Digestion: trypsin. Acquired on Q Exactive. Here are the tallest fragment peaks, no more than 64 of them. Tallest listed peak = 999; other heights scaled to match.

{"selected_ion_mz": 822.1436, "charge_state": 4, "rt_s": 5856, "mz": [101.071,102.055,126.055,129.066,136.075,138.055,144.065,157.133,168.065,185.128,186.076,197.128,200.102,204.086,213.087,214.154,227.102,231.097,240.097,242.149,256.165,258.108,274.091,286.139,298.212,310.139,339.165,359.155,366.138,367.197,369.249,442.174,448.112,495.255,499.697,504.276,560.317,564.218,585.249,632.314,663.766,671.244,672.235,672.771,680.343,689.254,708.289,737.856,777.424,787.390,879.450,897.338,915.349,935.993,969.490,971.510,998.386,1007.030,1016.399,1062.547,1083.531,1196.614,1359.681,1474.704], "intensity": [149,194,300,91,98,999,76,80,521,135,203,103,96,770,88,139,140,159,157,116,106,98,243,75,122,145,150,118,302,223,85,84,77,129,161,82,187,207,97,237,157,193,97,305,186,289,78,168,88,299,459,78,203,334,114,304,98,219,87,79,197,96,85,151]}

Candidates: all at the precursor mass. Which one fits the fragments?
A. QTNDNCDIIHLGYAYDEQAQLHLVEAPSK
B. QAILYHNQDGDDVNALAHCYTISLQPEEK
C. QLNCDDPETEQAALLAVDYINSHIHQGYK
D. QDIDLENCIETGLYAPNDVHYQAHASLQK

The answer is QLNCDDPETEQAALLAVDYINSHIHQGYK, option C. Matched fragment ions of the b and y series: 0 for A, 2 for B, 19 for C and 0 for D.

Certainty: 0.99
Peak assignments:
101.071 a1
102.055 immonium E
136.075 immonium Y
157.133 int AL-CO
185.128 int AL
200.102 int QA
213.087 int DP
214.154 a2
227.102 int PE
231.097 int ET
240.097 int EQ-H2O
242.149 b2
256.165 int AAL
258.108 int EQ
286.139 int AVD
298.212 int ALL
339.165 b3-NH3
359.155 int TEQ
367.197 y3
369.249 int AALL
442.174 b4-NH3
448.112 int NCDD
495.255 y4
585.249 int PETEQ
632.314 y5
671.244 b6-H2O
680.343 y11 2+
689.254 b6
737.856 y12 2+
787.390 y13 2+
879.450 y15 2+
897.338 b8-H2O
915.349 b8
935.993 y16 2+
969.490 y8
971.510 y17 2+
998.386 b9-H2O
1007.030 y18 2+
1016.399 b9
1062.547 y19-NH3 2+
1083.531 y9
1196.614 y10
1359.681 y11
1474.704 y12